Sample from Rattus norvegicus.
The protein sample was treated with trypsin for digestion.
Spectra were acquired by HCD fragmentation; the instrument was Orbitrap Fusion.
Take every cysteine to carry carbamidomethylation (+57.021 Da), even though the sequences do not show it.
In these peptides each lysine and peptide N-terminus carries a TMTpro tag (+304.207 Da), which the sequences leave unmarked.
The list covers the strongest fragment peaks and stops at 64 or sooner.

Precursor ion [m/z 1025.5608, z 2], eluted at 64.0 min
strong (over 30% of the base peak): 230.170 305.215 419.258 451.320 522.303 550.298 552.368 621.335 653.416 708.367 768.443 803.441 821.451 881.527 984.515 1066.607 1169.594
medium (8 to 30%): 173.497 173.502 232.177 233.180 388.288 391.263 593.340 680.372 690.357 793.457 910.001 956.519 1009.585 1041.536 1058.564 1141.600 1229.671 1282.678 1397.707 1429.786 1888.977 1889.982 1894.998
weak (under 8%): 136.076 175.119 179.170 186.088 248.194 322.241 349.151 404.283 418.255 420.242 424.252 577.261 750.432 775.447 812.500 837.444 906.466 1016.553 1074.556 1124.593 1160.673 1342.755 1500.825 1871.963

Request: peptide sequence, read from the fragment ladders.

The precursor is at m/z 1025.5608, its charge is 2+, and its neutral mass is 2049.107 Da.

The y series goes from the C-terminus, and its starting value is water plus a proton (19.018):
y1 451.320: +432.302 = K(+304.21)
y2 552.368: +101.048 = T
y3 653.416: +101.048 = T
y4 768.443: +115.027 = D
y5 881.527: +113.084 = L/I
y6 1009.585: +128.058 = Q
y7 1066.607: +57.022 = G
y8 1229.671: +163.064 = Y
y9 1342.755: +113.084 = L/I
y10 1429.786: +87.031 = S
y11 1500.825: +71.039 = A
Mass difference, last y ion to MH+: 549.29 = a gap that could be M + N, after taking off the terminal +304.21

The b-ion series, read from the N-terminus, with a start of 1.007 (one proton):
b1 419.258: +418.251 = N with the terminal +304.21
b2 550.298: +131.040 = M
b3 621.335: +71.037 = A
b4 708.367: +87.032 = S
b5 821.451: +113.084 = L/I
b6 984.515: +163.064 = Y
b7 1041.536: +57.021 = G
b8 1169.594: +128.058 = Q
b9 1282.678: +113.084 = L/I
b10 1397.707: +115.029 = D
From the final b ion to the whole peptide (MH+ minus water): 634.40 = a gap that this step does not resolve

Answer: the peptide is NMASLYGQLDTTK, with calculated mass 2049.106 Da. The mass differences alone cannot distinguish L from I.

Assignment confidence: confident, 99%
Assignments: 136.076 [imm Y] | 186.088 [internal-GQ] | 305.215 [intact tag] | 349.151 [internal-YGQ] | 391.263 [a1] | 419.258 [b1] | 451.320 [y1] | 522.303 [a2] | 550.298 [b2] | 552.368 [y2] | 593.340 [a3] | 621.335 [b3] | 653.416 [y3] | 680.372 [a4] | 690.357 [b4-H2O] | 708.367 [b4] | 750.432 [y4-H2O] | 768.443 [y4] | 793.457 [a5] | 803.441 [b5-H2O] | 821.451 [b5] | 881.527 [y5] | 956.519 [a6] | 984.515 [b6] | 1009.585 [y6] | 1016.553 [precursor-H2O++] | 1041.536 [b7] | 1066.607 [y7] | 1141.600 [a8] | 1169.594 [b8] | 1229.671 [y8] | 1282.678 [b9] | 1342.755 [y9] | 1397.707 [b10] | 1429.786 [y10] | 1500.825 [y11]